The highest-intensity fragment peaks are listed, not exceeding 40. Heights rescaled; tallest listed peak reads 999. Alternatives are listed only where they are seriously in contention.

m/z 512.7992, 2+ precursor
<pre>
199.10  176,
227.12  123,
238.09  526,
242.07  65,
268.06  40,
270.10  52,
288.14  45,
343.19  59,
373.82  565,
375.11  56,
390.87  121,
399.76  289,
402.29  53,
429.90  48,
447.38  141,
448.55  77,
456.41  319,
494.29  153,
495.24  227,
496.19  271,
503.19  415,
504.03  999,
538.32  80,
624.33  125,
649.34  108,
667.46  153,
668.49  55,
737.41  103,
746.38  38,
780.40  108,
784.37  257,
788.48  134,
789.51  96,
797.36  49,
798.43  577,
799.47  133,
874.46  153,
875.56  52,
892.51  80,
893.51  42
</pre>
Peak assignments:
288.14,y2
538.32,y4
667.46,y5
798.43,y6
399.76,y6 2+
456.41,y7 2+
227.12,b2
624.33,b5
737.41,b6
874.46,b7
649.34,y5-H2O
780.40,y6-H2O
390.87,y6-H2O 2+
447.38,y7-H2O 2+
199.10,a2
504.03,prec-H2O 2+
668.49,y5 isotope
799.47,y6 isotope
875.56,b7 isotope
Match: ILMEHIHK[Label:2H(4)]
P(correct): 99%
Chemical formula: C46H73[2H]4N13O11S; Precursor mass error: +0.1 ppm; Observed mass: 1023.584 Da; Stretches of unproven order: none

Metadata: In terms of species, the sample is from Homo sapiens. Recorded for this sample: strain: Flp-In T-REx 293; material: cells; time: 3 h induction. The sample was digested using trypsin. The measurements were made on LTQ Orbitrap Elite. Fragment tolerance: 0.5 m/z.